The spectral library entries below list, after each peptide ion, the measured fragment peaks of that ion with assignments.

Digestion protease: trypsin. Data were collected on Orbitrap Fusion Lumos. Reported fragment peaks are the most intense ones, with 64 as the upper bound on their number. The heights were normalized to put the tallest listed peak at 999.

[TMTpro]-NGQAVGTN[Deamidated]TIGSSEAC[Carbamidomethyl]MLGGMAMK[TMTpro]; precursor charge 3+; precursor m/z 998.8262
186.346 72
194.733 60
200.805 46
226.822 999
250.735 49
292.079 69 int(C[Carbamidomethyl]M)
305.214 73 intact tag
357.140 80
388.292 69
451.320 487 y1
459.250 58 b2-NH3
470.224 52
582.361 487 y2
602.591 67
604.336 186 b3
653.397 529 y3
675.373 340 b4
745.406 78
774.442 727 b5
784.436 190 y4
831.468 151 b6
841.463 216 y5
857.388 54
898.478 647 y6
909.386 54
932.514 289 b7
1011.564 163 y7
1047.542 111 b8
1130.577 76 b9-H2O
1142.590 62
1148.581 283 b9
1244.675 66
1261.670 241 b10
1318.693 97 b11
1373.666 59 y10
1405.724 77 b12
1417.699 55
1438.617 63
1693.826 70
2058.429 62
2340.950 67
2374.050 68
2947.481 69
2978.687 75
2981.335 218
Confidence: confident, 99%

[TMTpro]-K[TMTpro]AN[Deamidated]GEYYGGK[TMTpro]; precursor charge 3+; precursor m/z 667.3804
226.811 90
226.827 456
230.170 162
241.673 35
243.417 44
305.216 64 intact tag
318.186 49
348.256 42
359.029 38
360.027 62
369.262 67 b1++
388.289 50
404.781 48 b2++
409.241 38
433.308 64 y1-H2O
451.321 46 y1
454.830 38
462.293 423 b3++
477.107 45
490.804 51 b4++
508.340 48 y2
526.612 37
555.323 55 b5++
555.830 72 b5++ M+1
565.363 220 y3
579.387 35
580.391 41
622.859 62
635.360 686
635.862 999
636.372 77
637.354 77
652.435 52
718.388 57 b7++
728.424 89 y4
745.437 52
764.441 52
765.450 95
766.456 117
818.411 36
838.708 35
886.479 56
891.494 65 y5
920.432 38
921.002 71
921.510 278
922.003 511
923.601 48
1077.556 227 y7
1110.582 124
1113.594 109
1114.591 112
1115.590 158
1174.580 74 y8-H2O
1178.598 79
1192.578 88 y8
1240.510 37
1263.623 58 y9
1269.457 42
1614.840 52
1664.851 44
1682.852 64
1685.888 89
1687.885 116
Confidence: confident, 99%

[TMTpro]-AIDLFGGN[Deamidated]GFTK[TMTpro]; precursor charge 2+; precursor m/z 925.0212
226.821 165
230.169 185
232.176 48
305.214 155 intact tag
348.256 155 a1
375.249 29
376.250 596 b1
388.287 63
451.319 353 y1
461.339 72 a2
488.332 25
489.335 347 b2
506.361 22
550.386 33
552.366 233 y2
600.336 20
602.419 45
603.357 43
604.361 999 b3
673.455 66
689.450 86 a4
699.434 131 y3
717.445 455 b4
738.443 29 y4-H2O
744.493 32
755.454 37
756.455 980 y4
815.532 31
825.476 50
828.399 21
836.517 110 a5
854.455 24 y5-NH3
864.512 351 b5
871.480 217 y5
916.012 97 prec-H2O++
921.531 149 b6
928.503 172 y6
967.516 32 y7-H2O
978.560 129 b7
985.524 425 y7
996.569 79
1035.602 34
1093.581 542 b8
1122.608 21 a9
1132.591 265 y8
1150.604 83 b9
1245.678 255 y9
1248.704 35
1269.682 27 a10
1297.672 80 b10
1300.738 31
1342.694 21 y10-H2O
1360.702 161 y10
1380.710 26 b11-H2O
1398.724 57 b11
1473.786 96 y11
1526.779 23
1544.823 66
1619.867 68
1674.902 43
1687.895 215
1689.893 188
1692.911 229
1693.909 268
Confidence: confident, 99%